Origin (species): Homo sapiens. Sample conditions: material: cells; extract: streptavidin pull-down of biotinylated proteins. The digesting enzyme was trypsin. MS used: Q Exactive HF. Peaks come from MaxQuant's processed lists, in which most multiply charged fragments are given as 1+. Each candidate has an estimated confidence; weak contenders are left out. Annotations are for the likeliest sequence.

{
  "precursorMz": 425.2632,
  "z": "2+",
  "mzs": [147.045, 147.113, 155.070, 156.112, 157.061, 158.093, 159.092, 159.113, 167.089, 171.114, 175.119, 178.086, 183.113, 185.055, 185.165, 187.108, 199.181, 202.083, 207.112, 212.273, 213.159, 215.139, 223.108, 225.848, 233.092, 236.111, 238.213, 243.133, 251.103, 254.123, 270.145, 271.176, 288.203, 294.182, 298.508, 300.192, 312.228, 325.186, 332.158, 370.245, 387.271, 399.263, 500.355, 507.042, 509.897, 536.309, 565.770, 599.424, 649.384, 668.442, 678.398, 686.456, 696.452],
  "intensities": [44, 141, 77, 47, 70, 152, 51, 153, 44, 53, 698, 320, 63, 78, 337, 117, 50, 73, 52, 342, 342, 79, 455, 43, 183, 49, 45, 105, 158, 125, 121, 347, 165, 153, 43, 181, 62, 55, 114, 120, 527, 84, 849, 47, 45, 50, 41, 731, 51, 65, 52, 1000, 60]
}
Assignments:
y1: 175.119
y2: 288.203
y3: 387.271
y4: 500.355
y5: 599.424
y6: 686.456
b2: 251.103
y1-NH3: 158.093
y2-NH3: 271.176
y3-NH3: 370.245
y6-H2O: 668.442
b2-H2O: 233.092
b3-H2O: 332.158
a2: 223.108
internal SV-CO: 159.113
internal VI-CO: 185.165
internal SV: 187.108
internal VI: 213.159
internal SVI: 300.192
internal VIV: 312.228
internal SVIV: 399.263
Proposed sequence: YSVIVIR
Estimated probability: 90%
Not ruled out: YSVLVIR (prob. 10%)
Modified residues: none | Chemical formula: C40H68N10O10 | Calculated mass: 848.5120 Da | Bond coverage: 6 of 6 | Order not shown by the fragments: none